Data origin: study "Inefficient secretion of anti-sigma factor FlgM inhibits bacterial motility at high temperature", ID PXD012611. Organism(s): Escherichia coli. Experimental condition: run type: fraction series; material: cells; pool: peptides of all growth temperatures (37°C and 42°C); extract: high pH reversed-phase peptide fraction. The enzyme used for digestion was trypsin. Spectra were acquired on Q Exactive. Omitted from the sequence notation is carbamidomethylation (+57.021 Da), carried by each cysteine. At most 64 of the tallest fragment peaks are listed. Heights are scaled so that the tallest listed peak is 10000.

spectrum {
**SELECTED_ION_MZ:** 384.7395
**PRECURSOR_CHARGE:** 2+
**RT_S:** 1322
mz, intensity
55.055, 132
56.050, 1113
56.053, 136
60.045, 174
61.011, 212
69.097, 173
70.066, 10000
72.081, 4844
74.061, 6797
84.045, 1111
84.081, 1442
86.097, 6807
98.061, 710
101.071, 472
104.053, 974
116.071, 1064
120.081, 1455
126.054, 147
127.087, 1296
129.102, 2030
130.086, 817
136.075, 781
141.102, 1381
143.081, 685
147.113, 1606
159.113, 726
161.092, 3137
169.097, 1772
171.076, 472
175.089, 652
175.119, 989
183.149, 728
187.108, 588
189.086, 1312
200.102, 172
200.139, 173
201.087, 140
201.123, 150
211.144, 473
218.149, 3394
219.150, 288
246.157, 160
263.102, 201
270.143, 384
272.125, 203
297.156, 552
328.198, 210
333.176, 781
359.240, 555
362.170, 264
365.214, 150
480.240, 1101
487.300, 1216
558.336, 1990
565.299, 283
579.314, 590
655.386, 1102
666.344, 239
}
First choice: LPAQIAR - 0.99
Bonds covered: 6 of 6
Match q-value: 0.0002
Species: Escherichia coli
Observed mass: 767.464 Da
Assigned peaks:
immonium P	70.066
immonium Q-NH3	84.045
immonium L/I	86.097
immonium Q	101.071
y1	175.119
a2	183.149
b2	211.144
y2	246.157
int PAQ	297.156
y6++	328.198
y3	359.240
y4	487.300
y5	558.336
y6	655.386